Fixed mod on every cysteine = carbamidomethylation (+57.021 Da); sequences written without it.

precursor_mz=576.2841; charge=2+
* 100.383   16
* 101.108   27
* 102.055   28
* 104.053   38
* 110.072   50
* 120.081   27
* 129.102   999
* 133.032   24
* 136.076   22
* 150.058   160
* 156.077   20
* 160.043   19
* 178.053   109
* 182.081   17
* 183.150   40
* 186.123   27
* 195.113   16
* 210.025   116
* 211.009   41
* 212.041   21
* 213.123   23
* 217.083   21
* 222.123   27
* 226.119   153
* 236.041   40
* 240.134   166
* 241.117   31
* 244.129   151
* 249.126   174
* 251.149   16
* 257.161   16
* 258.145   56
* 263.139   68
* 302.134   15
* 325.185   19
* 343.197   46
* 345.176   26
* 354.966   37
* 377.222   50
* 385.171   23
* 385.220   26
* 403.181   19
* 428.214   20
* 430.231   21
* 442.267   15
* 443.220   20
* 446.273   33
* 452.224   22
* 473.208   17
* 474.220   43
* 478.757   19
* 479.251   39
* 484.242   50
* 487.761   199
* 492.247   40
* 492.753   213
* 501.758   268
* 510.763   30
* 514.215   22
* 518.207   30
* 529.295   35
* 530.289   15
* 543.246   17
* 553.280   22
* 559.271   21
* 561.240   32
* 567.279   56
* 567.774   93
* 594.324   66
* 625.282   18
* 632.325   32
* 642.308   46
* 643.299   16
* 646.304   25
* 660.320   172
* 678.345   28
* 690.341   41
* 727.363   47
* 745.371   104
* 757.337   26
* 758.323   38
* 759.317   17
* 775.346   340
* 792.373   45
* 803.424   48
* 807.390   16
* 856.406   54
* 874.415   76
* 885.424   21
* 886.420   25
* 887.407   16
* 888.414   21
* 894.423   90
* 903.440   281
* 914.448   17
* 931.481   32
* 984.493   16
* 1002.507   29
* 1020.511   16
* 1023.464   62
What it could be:
1) KESESVDKVM (confident, 99%)
Chemical formula: C47H82N12O19S
Theoretical neutral mass: 1150.5540 Da
Precursor error: -0.3 ppm
Explained intensity: 49%
Bond coverage: 8 of 9
Taxon: Homo sapiens
Termini: one end was not made by the enzyme
Residues whose order the peaks leave open: S5-V6
Peaks accounted for:
| m/z | ion |
|---|---|
| 101.108 | a1 |
| 102.055 | E immonium |
| 104.053 | M immonium |
| 150.058 | y1 |
| 217.083 | internal ES |
| 240.134 | b2-H2O |
| 241.117 | b2-NH3 |
| 244.129 | internal DK |
| 249.126 | y2 |
| 258.145 | b2 |
| 302.134 | internal SVD |
| 343.197 | internal VDK |
| 345.176 | b3 |
| 377.222 | y3 |
| 403.181 | internal SESV |
| 430.231 | internal SVDK |
| 442.267 | internal VDKV |
| 443.220 | b8-H2O^2+ |
| 452.224 | b8^2+ |
| 474.220 | b4 |
| 492.247 | y4 |
| 492.753 | b9-H2O^2+ |
| 501.758 | b9^2+ |
| 543.246 | b5-H2O |
| 567.279 | precursor-H2O^2+ |
| 567.774 | precursor-NH3^2+ |
| 632.325 | a6 |
| 642.308 | b6-H2O |
| 643.299 | b6-NH3 |
| 660.320 | b6 |
| 678.345 | y6 |
| 757.337 | b7-H2O |
| 758.323 | b7-NH3 |
| 775.346 | b7 |
| 807.390 | y7 |
| 885.424 | b8-H2O |
| 886.420 | b8-NH3 |
| 894.423 | y8 |
| 903.440 | b8 |
| 984.493 | b9-H2O |
| 1002.507 | b9 |
| 1023.464 | y9 |

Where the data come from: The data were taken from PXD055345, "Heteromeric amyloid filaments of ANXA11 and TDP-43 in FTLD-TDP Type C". This one is from Homo sapiens. Recorded for this sample: material: prefrontal cortex, sarkosyl-insoluble filament extract; clinical group: FTLD-TDP type C; extract: sarkosyl-insoluble, chymotrypsin digest; fraction: 1. Proteolysis was carried out with chymotrypsin. The instrument was Q Exactive Plus, and the fragmentation method was HCD.